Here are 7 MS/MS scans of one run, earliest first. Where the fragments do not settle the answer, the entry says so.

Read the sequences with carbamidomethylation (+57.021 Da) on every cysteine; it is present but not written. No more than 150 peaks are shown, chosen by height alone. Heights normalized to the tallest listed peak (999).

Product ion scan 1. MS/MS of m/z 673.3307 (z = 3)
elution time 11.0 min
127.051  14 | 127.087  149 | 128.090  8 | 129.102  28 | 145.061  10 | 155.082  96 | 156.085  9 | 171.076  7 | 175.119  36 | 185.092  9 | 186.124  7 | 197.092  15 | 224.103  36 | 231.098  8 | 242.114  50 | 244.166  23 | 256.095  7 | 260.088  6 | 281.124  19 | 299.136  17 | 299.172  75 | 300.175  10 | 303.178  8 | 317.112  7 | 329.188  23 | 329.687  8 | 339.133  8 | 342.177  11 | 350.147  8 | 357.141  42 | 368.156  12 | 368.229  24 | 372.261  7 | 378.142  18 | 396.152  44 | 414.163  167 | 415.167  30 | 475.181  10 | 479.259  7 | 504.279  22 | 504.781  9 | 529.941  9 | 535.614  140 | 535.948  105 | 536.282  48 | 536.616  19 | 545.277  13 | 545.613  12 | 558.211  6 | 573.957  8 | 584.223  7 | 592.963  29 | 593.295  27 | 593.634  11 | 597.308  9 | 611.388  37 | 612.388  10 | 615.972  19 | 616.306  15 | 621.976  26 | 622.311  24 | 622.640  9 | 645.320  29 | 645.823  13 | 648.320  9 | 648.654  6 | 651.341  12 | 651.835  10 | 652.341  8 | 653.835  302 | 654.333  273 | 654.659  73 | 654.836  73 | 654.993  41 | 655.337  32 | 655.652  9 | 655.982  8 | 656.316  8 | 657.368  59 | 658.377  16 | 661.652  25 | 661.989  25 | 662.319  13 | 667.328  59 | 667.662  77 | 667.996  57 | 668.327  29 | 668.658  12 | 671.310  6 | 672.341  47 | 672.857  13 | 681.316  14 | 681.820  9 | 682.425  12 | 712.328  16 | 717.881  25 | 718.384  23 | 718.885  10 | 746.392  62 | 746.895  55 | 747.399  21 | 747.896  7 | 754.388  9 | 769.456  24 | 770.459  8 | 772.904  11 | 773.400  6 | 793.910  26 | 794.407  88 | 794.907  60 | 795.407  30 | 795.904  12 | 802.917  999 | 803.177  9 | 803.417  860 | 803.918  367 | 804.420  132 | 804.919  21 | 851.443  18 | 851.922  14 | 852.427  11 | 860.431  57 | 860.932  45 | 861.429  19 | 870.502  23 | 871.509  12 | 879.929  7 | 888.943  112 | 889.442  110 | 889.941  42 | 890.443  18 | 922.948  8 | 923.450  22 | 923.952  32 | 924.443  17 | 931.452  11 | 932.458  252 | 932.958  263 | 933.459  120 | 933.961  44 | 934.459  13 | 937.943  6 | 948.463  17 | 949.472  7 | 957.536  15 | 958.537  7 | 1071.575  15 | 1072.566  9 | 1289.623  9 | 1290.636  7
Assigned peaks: {"175.119": "y1", "303.178": "y3", "657.368": "y7", "329.188": "y7²⁺", "851.443": "y9", "504.279": "y10²⁺", "597.308": "y12²⁺", "653.835": "y13²⁺", "717.881": "y14²⁺", "746.392": "y15²⁺", "802.917": "y16²⁺", "860.431": "y17²⁺", "888.943": "y18²⁺", "592.963": "y18³⁺", "932.458": "y19²⁺", "621.976": "y19³⁺", "155.082": "b2", "242.114": "b3", "299.136": "b4", "414.163": "b5", "712.328": "b8", "681.316": "b14²⁺", "645.320": "y13-NH3²⁺", "793.910": "y16-H2O²⁺", "794.407": "y16-NH3²⁺", "851.922": "y17-NH3²⁺", "879.929": "y18-H2O²⁺", "923.450": "y19-H2O²⁺", "923.952": "y19-NH3²⁺", "224.103": "b3-H2O", "281.124": "b4-H2O", "396.152": "b5-H2O", "127.087": "a2", "667.328": "precursor-H2O³⁺", "127.051": "SG-H2O internal", "145.061": "SG internal", "171.076": "P(ox)G internal", "185.092": "PS internal", "186.124": "GK internal", "260.088": "SGD internal", "299.172": "P(ox)GK internal", "357.141": "PSGD internal", "128.090": "a2 iso1", "156.085": "b2 iso1", "300.175": "P(ox)GK internal iso1", "329.687": "y7²⁺ iso1", "415.167": "b5 iso1", "504.781": "y10²⁺ iso1", "593.295": "y18³⁺ iso1", "593.634": "y18³⁺ iso2", "622.311": "y19³⁺ iso1", "622.640": "y19³⁺ iso2", "645.823": "y13-NH3²⁺ iso1", "654.333": "y13²⁺ iso1", "654.836": "y13²⁺ iso2", "655.337": "y13²⁺ iso3", "658.377": "y7 iso1", "667.662": "precursor-H2O³⁺ iso1", "667.996": "precursor-H2O³⁺ iso2", "668.327": "precursor-H2O³⁺ iso3", "681.820": "b14²⁺ iso1", "718.384": "y14²⁺ iso1", "718.885": "y14²⁺ iso2", "746.895": "y15²⁺ iso1", "747.399": "y15²⁺ iso2", "747.896": "y15²⁺ iso3", "794.907": "y16-NH3²⁺ iso1", "795.407": "y16-NH3²⁺ iso2", "795.904": "y16-NH3²⁺ iso3", "803.417": "y16²⁺ iso1", "803.918": "y16²⁺ iso2", "804.420": "y16²⁺ iso3", "852.427": "y17-NH3²⁺ iso1", "860.932": "y17²⁺ iso1", "861.429": "y17²⁺ iso2", "889.442": "y18²⁺ iso1", "889.941": "y18²⁺ iso2", "890.443": "y18²⁺ iso3", "932.958": "y19²⁺ iso1", "933.459": "y19²⁺ iso2", "933.961": "y19²⁺ iso3"}
Top candidate: GPSGDP(ox)GKP(ox)GERGHP(ox)GLAGAR - 75%

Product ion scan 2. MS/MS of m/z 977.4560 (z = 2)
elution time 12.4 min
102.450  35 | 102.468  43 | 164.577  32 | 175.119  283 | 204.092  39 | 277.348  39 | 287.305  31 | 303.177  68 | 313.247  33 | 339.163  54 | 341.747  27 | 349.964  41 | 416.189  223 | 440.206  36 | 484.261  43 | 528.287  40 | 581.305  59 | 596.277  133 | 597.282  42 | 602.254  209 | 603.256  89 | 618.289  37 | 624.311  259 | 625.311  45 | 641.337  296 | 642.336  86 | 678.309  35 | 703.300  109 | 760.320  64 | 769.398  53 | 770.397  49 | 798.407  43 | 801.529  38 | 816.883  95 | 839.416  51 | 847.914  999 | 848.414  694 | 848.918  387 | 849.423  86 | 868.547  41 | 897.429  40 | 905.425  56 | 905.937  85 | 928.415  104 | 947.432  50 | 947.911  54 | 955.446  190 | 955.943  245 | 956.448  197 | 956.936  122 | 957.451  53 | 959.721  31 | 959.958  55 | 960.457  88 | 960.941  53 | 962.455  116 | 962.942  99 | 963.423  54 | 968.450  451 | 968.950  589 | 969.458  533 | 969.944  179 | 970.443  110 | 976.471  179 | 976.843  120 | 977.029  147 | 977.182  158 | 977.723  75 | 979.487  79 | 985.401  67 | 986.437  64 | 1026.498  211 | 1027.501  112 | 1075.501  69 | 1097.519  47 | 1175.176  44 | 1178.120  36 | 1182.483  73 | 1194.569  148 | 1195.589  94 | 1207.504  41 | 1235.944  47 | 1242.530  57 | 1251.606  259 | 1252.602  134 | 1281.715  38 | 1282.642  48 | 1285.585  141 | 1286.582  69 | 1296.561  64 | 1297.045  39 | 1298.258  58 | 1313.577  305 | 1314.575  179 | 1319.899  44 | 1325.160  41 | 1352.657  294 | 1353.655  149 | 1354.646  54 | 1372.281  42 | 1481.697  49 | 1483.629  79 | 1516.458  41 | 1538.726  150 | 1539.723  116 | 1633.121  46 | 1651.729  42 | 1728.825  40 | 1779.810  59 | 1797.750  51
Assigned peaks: {"175.119": "y1", "303.177": "y3", "528.287": "y6", "641.337": "y7", "769.398": "y9", "1026.498": "y12", "1097.519": "y13", "1194.569": "y14", "1251.606": "y15", "1352.657": "y16", "1481.697": "y17", "1538.726": "y18", "847.914": "y19²⁺", "905.425": "y20²⁺", "416.189": "b4", "602.254": "b6", "703.300": "b7", "760.320": "b8", "928.415": "b10", "1242.530": "b14", "1313.577": "b15", "1483.629": "b17", "1651.729": "b19", "1779.810": "b21", "624.311": "y7-NH3", "1296.561": "b15-NH3", "968.450": "precursor-H2O²⁺", "968.950": "precursor-NH3²⁺", "603.256": "b6 iso1", "625.311": "y7-NH3 iso1", "642.336": "y7 iso1", "770.397": "y9 iso1", "848.414": "y19²⁺ iso1", "848.918": "y19²⁺ iso2", "849.423": "y19²⁺ iso3", "969.458": "precursor-NH3²⁺ iso1", "1027.501": "y12 iso1", "1252.602": "y15 iso1", "1314.575": "b15 iso1", "1353.655": "y16 iso1", "1539.723": "y18 iso1"}
Top candidate: SGDRGETGPAGP(ox)SGAP(ox)GPAGAR - 70%

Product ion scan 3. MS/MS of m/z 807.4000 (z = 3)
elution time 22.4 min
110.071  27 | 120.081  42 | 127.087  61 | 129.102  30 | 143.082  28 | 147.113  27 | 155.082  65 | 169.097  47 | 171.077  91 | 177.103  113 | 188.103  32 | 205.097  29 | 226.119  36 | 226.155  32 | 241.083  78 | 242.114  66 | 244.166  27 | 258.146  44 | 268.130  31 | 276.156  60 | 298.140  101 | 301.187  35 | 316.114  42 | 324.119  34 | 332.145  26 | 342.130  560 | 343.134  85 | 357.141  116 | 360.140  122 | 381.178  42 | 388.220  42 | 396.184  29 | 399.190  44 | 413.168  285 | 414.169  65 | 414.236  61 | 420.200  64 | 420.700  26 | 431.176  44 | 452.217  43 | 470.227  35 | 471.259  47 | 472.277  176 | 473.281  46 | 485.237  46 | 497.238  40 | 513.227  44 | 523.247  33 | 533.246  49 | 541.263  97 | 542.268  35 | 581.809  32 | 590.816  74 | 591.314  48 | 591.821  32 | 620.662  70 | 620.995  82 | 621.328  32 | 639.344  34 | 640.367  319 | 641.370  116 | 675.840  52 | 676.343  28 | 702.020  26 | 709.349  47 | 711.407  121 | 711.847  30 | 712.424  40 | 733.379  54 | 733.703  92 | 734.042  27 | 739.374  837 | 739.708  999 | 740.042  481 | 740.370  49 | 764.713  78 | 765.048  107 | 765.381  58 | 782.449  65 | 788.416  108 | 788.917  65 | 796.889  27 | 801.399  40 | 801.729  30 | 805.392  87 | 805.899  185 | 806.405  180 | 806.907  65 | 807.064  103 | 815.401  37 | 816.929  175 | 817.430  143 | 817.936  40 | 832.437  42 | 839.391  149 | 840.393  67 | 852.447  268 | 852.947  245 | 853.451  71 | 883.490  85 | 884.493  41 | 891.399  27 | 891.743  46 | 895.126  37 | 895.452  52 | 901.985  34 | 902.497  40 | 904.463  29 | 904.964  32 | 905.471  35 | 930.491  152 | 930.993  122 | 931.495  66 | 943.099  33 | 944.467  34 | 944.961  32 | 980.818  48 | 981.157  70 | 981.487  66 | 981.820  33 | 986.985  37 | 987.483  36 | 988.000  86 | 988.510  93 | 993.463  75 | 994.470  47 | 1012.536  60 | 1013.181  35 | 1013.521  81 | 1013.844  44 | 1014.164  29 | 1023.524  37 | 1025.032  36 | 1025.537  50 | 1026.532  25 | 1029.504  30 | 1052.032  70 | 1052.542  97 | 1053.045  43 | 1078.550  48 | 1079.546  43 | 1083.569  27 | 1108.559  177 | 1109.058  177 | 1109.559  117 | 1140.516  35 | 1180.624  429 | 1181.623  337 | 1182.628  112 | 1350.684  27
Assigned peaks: {"147.113": "y1", "244.166": "y2", "301.187": "y3", "639.344": "y7", "1350.684": "y15", "675.840": "y15²⁺", "788.416": "y17²⁺", "816.929": "y18²⁺", "852.447": "y19²⁺", "901.985": "y20²⁺", "930.491": "y21²⁺", "988.000": "y22²⁺", "1023.524": "y23²⁺", "1052.032": "y24²⁺", "1108.559": "y25²⁺", "739.374": "y25³⁺", "205.097": "b2", "129.102": "y1-H2O", "226.155": "y2-H2O", "177.103": "a2", "801.399": "precursor-H2O³⁺", "120.081": "F immonium", "676.343": "y15²⁺ iso1", "739.708": "y25³⁺ iso1", "740.042": "y25³⁺ iso2", "788.917": "y17²⁺ iso1", "801.729": "precursor-H2O³⁺ iso1", "817.430": "y18²⁺ iso1", "817.936": "y18²⁺ iso2", "852.947": "y19²⁺ iso1", "853.451": "y19²⁺ iso2", "930.993": "y21²⁺ iso1", "931.495": "y21²⁺ iso2", "988.510": "y22²⁺ iso1", "1052.542": "y24²⁺ iso1", "1053.045": "y24²⁺ iso2", "1109.058": "y25²⁺ iso1", "1109.559": "y25²⁺ iso2"}
Top candidate: GFP(ox)GADGVAGPKGPSGERGAP(ox)GPAGPK - 70%

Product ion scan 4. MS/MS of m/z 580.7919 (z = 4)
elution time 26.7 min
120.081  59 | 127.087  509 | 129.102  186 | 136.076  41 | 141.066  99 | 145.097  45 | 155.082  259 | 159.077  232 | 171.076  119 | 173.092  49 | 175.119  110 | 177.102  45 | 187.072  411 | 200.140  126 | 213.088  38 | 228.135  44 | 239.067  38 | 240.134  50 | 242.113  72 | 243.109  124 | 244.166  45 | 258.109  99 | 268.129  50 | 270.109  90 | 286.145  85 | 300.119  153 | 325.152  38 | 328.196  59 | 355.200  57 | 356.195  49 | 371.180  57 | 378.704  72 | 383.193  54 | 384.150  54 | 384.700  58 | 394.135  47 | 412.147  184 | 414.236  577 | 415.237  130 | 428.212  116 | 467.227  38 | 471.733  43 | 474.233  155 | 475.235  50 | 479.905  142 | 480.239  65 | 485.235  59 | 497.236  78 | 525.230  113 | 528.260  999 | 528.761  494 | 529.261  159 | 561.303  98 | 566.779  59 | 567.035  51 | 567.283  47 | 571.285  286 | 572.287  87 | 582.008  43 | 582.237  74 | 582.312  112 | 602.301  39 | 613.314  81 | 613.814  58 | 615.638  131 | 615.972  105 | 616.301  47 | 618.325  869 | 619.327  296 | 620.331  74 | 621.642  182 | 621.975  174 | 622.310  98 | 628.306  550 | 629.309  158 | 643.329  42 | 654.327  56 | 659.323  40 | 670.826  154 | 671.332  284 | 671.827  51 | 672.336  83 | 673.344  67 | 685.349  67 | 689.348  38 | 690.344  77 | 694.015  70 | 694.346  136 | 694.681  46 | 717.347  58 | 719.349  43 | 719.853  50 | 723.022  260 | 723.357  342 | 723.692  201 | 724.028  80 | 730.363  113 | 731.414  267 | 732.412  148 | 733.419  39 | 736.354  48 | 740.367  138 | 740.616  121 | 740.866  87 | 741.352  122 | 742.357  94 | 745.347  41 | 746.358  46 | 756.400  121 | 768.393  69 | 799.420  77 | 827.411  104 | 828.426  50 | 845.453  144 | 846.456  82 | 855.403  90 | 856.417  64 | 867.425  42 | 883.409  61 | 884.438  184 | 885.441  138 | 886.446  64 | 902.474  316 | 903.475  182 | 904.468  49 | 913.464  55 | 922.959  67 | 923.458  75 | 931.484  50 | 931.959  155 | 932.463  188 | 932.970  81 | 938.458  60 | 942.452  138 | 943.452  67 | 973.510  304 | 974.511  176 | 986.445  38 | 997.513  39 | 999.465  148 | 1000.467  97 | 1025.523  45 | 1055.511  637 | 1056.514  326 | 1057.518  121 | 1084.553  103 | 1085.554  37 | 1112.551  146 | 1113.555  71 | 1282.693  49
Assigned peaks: {"175.119": "y1", "474.233": "y4", "571.285": "y5", "286.145": "y5²⁺", "628.306": "y6", "756.400": "y7", "378.704": "y7²⁺", "942.452": "y9", "471.733": "y9²⁺", "1055.511": "y10", "528.260": "y10²⁺", "613.314": "y12²⁺", "155.082": "b2", "242.113": "b3", "602.301": "b6", "659.323": "b7", "827.411": "b9", "884.438": "b10", "127.087": "a2", "799.420": "a9", "268.129": "GPP(ox) internal", "300.119": "P(ox)GE internal", "325.152": "GPP(ox)G internal", "428.212": "P(ox)GEK internal", "485.235": "P(ox)GEKG internal", "120.081": "F immonium", "475.235": "y4 iso1", "528.761": "y10²⁺ iso1", "529.261": "y10²⁺ iso2", "572.287": "y5 iso1", "613.814": "y12²⁺ iso1", "629.309": "y6 iso1", "885.441": "b10 iso1", "886.446": "b10 iso2", "943.452": "y9 iso1", "1056.514": "y10 iso1", "1057.518": "y10 iso2"}
Top candidate: GPSGFRGPAGPNGIP(ox)GEKGPP(ox)GER - 75%

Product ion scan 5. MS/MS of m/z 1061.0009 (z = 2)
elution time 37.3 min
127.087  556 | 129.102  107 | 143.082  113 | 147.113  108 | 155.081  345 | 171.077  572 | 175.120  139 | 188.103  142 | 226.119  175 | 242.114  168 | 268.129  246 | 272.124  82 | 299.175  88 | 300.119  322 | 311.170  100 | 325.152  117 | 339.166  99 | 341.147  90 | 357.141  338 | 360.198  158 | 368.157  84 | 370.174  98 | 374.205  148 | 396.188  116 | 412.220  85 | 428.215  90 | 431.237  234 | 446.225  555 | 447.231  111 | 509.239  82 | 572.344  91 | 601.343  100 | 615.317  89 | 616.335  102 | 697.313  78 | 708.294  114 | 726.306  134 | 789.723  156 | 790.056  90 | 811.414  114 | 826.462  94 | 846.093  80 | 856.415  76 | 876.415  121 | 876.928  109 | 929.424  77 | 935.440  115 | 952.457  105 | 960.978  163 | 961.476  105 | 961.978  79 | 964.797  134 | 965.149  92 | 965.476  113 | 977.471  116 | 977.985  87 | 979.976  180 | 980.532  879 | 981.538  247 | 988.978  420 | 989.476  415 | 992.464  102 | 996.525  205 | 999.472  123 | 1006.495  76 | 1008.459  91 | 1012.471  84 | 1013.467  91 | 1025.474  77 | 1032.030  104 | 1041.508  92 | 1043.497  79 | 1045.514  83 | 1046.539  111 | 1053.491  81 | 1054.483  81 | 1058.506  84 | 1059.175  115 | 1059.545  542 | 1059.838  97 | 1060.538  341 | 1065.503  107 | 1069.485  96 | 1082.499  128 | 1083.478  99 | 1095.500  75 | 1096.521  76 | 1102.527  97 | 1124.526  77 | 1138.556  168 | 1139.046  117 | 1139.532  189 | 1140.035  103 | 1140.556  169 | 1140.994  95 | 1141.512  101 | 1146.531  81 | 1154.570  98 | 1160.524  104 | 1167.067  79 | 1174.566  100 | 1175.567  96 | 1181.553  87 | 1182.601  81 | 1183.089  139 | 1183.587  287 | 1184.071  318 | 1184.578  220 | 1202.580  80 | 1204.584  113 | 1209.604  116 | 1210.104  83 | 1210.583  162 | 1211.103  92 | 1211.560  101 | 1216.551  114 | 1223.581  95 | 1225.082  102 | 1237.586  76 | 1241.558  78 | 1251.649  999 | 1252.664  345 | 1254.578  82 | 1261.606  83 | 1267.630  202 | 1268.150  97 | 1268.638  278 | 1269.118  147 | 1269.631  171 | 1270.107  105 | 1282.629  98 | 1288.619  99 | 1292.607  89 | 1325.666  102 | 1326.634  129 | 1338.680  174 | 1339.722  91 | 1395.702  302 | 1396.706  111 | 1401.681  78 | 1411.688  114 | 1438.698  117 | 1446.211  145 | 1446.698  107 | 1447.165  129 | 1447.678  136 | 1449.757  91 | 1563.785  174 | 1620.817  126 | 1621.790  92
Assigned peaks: {"175.120": "y1", "360.198": "y3", "431.237": "y4", "601.343": "y6", "826.462": "y8", "980.532": "y10", "1251.649": "y13", "1338.680": "y14", "1395.702": "y15", "1563.785": "y17", "1620.817": "y18", "988.978": "y22²⁺", "726.306": "b9", "979.976": "y22-H2O²⁺", "368.157": "b5-H2O", "708.294": "b9-H2O", "226.119": "GPA internal", "242.114": "P(ox)GA internal", "272.124": "P(ox)GT internal", "299.175": "QGI internal", "341.147": "ADGP internal", "357.141": "P(ox)GAD internal", "981.538": "y10 iso1", "989.476": "y22²⁺ iso1", "1396.706": "y15 iso1"}
Top candidate: GSP(ox)GADGPAGSP(ox)GTPGPQGIAGQR - 60%; else GSP(ox)GADGPAGSPGTP(ox)GPQGIAGQR - 5%
The peaks do not settle the modification site.

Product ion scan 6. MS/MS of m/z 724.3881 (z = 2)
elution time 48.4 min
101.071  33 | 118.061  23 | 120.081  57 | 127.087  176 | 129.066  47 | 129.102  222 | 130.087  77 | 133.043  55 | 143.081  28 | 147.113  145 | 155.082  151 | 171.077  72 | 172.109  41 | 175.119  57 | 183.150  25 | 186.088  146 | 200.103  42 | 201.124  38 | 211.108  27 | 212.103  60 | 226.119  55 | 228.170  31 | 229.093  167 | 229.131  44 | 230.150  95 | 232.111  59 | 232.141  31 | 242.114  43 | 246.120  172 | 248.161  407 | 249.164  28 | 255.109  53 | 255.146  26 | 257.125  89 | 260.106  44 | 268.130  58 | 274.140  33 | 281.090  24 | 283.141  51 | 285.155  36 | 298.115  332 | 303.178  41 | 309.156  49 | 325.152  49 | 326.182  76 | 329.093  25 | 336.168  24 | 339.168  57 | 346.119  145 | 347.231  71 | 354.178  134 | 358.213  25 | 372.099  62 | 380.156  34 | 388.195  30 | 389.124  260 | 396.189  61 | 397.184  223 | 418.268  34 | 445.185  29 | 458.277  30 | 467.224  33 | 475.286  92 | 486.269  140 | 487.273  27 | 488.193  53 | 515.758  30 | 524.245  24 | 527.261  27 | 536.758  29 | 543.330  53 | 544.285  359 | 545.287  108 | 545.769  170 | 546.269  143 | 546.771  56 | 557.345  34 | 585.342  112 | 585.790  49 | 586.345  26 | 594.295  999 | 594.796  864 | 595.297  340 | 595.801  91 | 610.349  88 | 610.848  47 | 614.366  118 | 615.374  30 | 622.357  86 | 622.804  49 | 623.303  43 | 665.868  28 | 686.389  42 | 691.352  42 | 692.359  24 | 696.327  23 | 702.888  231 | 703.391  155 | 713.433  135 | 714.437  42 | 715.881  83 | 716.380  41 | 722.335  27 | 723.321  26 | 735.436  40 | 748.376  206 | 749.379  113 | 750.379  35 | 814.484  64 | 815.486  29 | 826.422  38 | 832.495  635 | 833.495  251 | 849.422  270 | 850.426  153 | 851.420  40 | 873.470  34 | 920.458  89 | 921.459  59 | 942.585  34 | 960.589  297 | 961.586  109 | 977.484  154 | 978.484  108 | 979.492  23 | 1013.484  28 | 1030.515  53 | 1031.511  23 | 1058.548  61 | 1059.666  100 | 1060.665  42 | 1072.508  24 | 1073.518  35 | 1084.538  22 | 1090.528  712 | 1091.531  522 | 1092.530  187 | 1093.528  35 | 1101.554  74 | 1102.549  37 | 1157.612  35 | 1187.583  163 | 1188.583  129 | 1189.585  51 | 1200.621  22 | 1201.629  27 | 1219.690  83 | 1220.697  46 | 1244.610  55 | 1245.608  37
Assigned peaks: {"147.113": "y1", "248.161": "y2", "347.231": "y3", "418.268": "y4", "475.286": "y5", "622.357": "y6", "735.436": "y7", "832.495": "y8", "960.589": "y9", "1059.666": "y10", "1219.690": "y11", "610.349": "y11²⁺", "229.093": "b2", "389.124": "b3", "488.193": "b4", "826.422": "b7", "1030.515": "b9", "515.758": "b9²⁺", "1101.554": "b10", "1200.621": "b11", "129.102": "y1-H2O", "130.087": "y1-NH3", "230.150": "y2-H2O", "814.484": "y8-H2O", "942.585": "y9-H2O", "665.868": "y12-NH3²⁺", "372.099": "b3-NH3", "1013.484": "b9-NH3", "715.881": "precursor-NH3²⁺", "358.213": "PLF internal", "486.269": "PLFGA internal", "585.342": "PLFGAV internal", "101.071": "Q immonium", "120.081": "F immonium", "133.043": "C(cam) immonium", "249.164": "y2 iso1", "487.273": "PLFGA internal iso1", "586.345": "PLFGAV internal iso1", "610.848": "y11²⁺ iso1", "716.380": "precursor-NH3²⁺ iso1", "815.486": "y8-H2O iso1", "833.495": "y8 iso1", "961.586": "y9 iso1", "1031.511": "b9 iso1", "1060.665": "y10 iso1", "1102.549": "b10 iso1", "1201.629": "b11 iso1", "1220.697": "y11 iso1"}
Top candidate: (carb)-GQCVKPLFGAVTK - 85%
Monoisotopic mass: 1446.7653 Da
Intensity explained: 30%

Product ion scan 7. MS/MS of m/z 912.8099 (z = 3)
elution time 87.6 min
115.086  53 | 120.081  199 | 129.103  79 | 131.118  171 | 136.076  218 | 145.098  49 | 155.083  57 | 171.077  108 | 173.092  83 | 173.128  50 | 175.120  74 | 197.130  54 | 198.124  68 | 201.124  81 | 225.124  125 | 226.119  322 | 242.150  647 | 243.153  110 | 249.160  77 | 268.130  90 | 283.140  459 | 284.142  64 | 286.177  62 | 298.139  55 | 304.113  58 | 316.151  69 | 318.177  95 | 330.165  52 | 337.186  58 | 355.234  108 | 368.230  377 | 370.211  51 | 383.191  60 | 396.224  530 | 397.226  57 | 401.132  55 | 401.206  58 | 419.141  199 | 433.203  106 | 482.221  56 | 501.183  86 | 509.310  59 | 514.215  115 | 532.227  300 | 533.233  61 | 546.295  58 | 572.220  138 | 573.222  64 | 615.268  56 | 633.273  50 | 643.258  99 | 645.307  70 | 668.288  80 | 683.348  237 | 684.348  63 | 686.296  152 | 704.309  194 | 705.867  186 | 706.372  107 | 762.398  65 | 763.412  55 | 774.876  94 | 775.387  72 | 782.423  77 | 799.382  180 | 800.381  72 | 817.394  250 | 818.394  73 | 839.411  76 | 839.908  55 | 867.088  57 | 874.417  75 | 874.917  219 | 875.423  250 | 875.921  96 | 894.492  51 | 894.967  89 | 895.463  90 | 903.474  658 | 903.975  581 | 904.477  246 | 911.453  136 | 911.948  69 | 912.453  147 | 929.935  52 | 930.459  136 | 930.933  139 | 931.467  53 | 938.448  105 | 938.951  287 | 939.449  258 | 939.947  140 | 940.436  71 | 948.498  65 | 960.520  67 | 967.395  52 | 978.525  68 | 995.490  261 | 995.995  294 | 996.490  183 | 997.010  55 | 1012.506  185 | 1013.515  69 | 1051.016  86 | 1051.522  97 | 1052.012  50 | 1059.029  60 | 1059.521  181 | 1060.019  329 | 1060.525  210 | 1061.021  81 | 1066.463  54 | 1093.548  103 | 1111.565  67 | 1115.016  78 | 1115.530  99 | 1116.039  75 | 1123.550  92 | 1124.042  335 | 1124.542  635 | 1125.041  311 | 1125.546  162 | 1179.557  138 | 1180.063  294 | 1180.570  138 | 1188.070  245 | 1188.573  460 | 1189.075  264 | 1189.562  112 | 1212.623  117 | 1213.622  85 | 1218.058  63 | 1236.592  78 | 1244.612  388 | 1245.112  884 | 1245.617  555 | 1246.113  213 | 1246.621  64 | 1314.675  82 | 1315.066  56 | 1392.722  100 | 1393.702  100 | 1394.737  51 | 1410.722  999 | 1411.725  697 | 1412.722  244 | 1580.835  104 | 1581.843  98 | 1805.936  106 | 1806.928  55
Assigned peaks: {"318.177": "y3", "433.203": "y4", "546.295": "y5", "683.348": "y6", "782.423": "y7", "1012.506": "y9", "1410.722": "y13", "705.867": "y13²⁺", "762.398": "y14²⁺", "1580.835": "y15", "1805.936": "y17", "903.474": "y17²⁺", "201.124": "b2", "316.151": "b3", "532.227": "b5", "645.307": "b6", "817.394": "b8", "1212.623": "b12", "129.103": "y1-H2O", "383.191": "y7-NH3²⁺", "995.490": "y9-NH3", "1392.722": "y13-H2O", "1393.702": "y13-NH3", "894.967": "y17-NH3²⁺", "298.139": "b3-H2O", "514.215": "b5-H2O", "799.382": "b8-H2O", "173.128": "a2", "283.140": "PQG internal", "286.177": "ITA internal", "304.113": "SDT internal", "330.165": "TN(deam)I internal", "396.224": "IPQG internal", "401.206": "N(deam)ITA internal", "419.141": "SDTN(deam) internal", "284.142": "PQG internal iso1", "397.226": "IPQG internal iso1", "533.233": "b5 iso1", "684.348": "y6 iso1", "706.372": "y13²⁺ iso1", "800.381": "b8-H2O iso1", "818.394": "b8 iso1", "895.463": "y17-NH3²⁺ iso1", "903.975": "y17²⁺ iso1", "904.477": "y17²⁺ iso2", "996.490": "y9-NH3 iso1", "1013.515": "y9 iso1", "1213.622": "b12 iso1", "1411.725": "y13 iso1", "1412.722": "y13 iso2", "1581.843": "y15 iso1", "1806.928": "y17 iso1"}
Top candidate: ISDTN(deam)ITAIPQGLPTSLTEVHLDGNK via the M+1 peak - 90%
Monoisotopic mass: 2734.4025 Da
Intensity explained: 38%

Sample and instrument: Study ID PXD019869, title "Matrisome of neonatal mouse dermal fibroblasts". The sample is from Mus musculus. The study compares the protein composition of extracellular matrices deposited in vitro by neonatal mouse dermal fibroblasts from wild-type, Spag17 heterozygous and Spag17 knockout mice. Cell-derived matrices were decellularized and analysed by label-free LC-MS/MS proteomics. Sample conditions: material: extracellular matrix deposited by neonatal dermal fibroblasts; genotype: wild type; extract: decellularized matrix, urea solubilized, deglycosylated, Lys-C/trypsin digest. Proteolysis was carried out with trypsin. The experiment used LTQ Orbitrap Velos as its mass spectrometer.